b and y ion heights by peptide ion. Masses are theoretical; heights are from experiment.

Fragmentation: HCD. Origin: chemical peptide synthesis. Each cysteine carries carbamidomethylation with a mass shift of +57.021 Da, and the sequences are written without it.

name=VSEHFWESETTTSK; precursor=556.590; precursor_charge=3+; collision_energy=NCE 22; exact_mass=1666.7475
187.1077 90 "b2"
234.1448 40 "y2"
269.1476 50 "y5++"
335.1925 50 "y3"
377.1849 200 "y7++"
393.6821 110 "b6++"
436.2402 130 "y4"
441.7062 20 "y8++"
453.2092 40 "b4"
458.2034 370 "b7++"
501.7194 140 "b8++"
534.7458 20 "y9++"
537.2878 559 "y5"
566.2407 110 "b9++"
600.2776 100 "b5"
608.2800 20 "y10++"
616.7646 20 "b10++"
666.3304 270 "y6"
676.8095 70 "y11++"
741.3308 210 "y12++"
753.3625 689 "y7"
784.8468 999 "y13++"
786.3569 220 "b6"
882.4051 170 "y8"
915.3995 230 "b7"
1002.4316 60 "b8"
1068.4844 40 "y9"
1131.4741 20 "b9"
1215.5529 20 "y10"
$$$$

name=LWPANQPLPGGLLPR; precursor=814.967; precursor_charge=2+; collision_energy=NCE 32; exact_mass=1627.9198
175.1190 20 "y1"
272.1717 140 "y2"
300.1707 210 "b2"
355.2214 30 "y7++"
385.2558 20 "y3"
612.3828 20 "y6"
665.3855 350 "y13++"
709.4355 370 "y7"
758.4252 40 "y14++"
822.5196 60 "y8"
919.5724 999 "y9"
1047.6310 90 "y10"
1161.6738 110 "y11"
1232.7109 50 "y12"
1329.7638 210 "y13"
$$$$

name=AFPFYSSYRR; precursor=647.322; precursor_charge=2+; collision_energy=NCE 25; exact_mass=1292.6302
175.1190 140 "y1"
219.1128 50 "b2"
316.1656 20 "b3"
416.2090 10 "y6++"
538.2696 999 "y8++"
611.8038 60 "y9++"
626.2973 30 "b5"
668.3475 40 "y5"
831.4108 30 "y6"
978.4792 30 "y7"
1075.5320 80 "y8"
1119.5258 80 "b9"
$$$$

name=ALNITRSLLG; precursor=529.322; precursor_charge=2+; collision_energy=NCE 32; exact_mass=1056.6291
185.1284 220 "b2"
189.1234 190 "y2"
299.1714 200 "b3"
378.7218 40 "b7++"
412.2554 30 "b4"
545.3406 90 "y5"
646.3882 609 "y6"
669.4042 30 "b6"
756.4363 140 "b7"
759.4723 280 "y7"
869.5203 400 "b8"
873.5153 999 "y8"
$$$$

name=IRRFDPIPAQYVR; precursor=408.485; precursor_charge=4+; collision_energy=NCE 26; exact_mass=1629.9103
175.1190 60 "y1"
219.1290 20 "y3++"
274.1874 90 "y2"
344.6981 270 "b5++"
367.2032 30 "y6++"
393.2245 140 "b6++"
437.2507 390 "y3"
449.7665 999 "b7++"
498.2929 40 "b8++"
533.8115 350 "b9++"
565.3093 160 "y4"
597.8408 70 "b10++"
636.3464 40 "y5"
688.3889 30 "b5"
733.3992 20 "y6"
$$$$

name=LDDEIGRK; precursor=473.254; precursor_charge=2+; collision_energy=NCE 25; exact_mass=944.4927
147.1128 70 "y1"
229.1183 420 "b2"
301.6847 60 "y5++"
303.2139 20 "y2"
344.1452 220 "b3"
359.1981 999 "y6++"
360.2354 450 "y3"
400.2009 10 "b7++"
416.7116 629 "y7++"
473.3195 430 "y4"
586.2719 30 "b5"
602.3621 290 "y5"
717.3890 829 "y6"
799.3945 90 "b7"
832.4159 500 "y7"
$$$$

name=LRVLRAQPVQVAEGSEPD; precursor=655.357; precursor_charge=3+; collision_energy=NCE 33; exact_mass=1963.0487
134.0448 30 "y1"
231.0975 999 "y2"
517.3351 20 "b9++"
581.3644 80 "b10++"
630.8986 100 "b11++"
666.4172 120 "b12++"
730.9384 130 "b13++"
759.4492 80 "b14++"
802.9652 130 "b15++"
867.4865 689 "b16++"
$$$$

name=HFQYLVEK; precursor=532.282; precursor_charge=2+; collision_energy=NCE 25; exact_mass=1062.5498
147.1128 500 "y1"
276.1554 500 "y2"
285.1346 749 "b2"
689.3406 500 "b5"
779.4298 749 "y6"
788.4090 749 "b6"
917.4516 500 "b7"
926.4982 999 "y7"
$$$$

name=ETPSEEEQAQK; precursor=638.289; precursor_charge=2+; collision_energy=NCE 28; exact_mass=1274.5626
147.1128 30 "y1"
231.0975 30 "b2"
275.1714 10 "y2"
346.2085 20 "y3"
474.2671 20 "y4"
523.2435 999 "y9++"
573.7673 30 "y10++"
603.3097 30 "y5"
732.3522 50 "y6"
861.3948 50 "y7"
948.4269 60 "y8"
1045.4796 140 "y9"
$$$$

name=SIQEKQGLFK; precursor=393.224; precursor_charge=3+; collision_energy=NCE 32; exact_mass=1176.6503
147.1128 999 "y1"
201.1234 305 "b2"
204.1363 12 "y3++"
294.1812 816 "y2"
329.1819 37 "b3"
360.7238 110 "y6++"
386.2034 110 "b7++"
407.2653 85 "y3"
425.2451 24 "y7++"
464.2867 463 "y4"
489.2744 85 "y8++"
545.8164 37 "y9++"
592.3453 219 "y5"
720.4403 244 "y6"
771.3995 12 "b7"
849.4828 97 "y7"
977.5414 12 "y8"
$$$$

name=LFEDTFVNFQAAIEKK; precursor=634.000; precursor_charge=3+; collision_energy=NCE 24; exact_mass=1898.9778
147.1128 20 "y1"
261.1598 250 "b2"
275.2078 40 "y2"
390.2024 30 "b3"
404.2504 30 "y3"
467.7715 10 "y8++"
505.2293 10 "b4"
517.3344 20 "y4"
524.7929 30 "y9++"
574.3271 40 "y10++"
588.3715 30 "y5"
647.8613 60 "y11++"
659.4086 50 "y6"
698.3852 100 "y12++"
753.3454 20 "b6"
755.8986 240 "y13++"
787.4672 40 "y7"
820.4199 999 "y14++"
893.9542 330 "y15++"
934.5356 30 "y8"
1048.5786 70 "y9"
1147.6470 30 "y10"
$$$$

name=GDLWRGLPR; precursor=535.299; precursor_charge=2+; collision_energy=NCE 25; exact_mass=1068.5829
175.1190 30 "y1"
272.1717 40 "y2"
442.2773 40 "y4"
449.2745 999 "y7++"
628.3202 10 "b5"
798.4257 40 "b7"
895.4785 10 "b8"
$$$$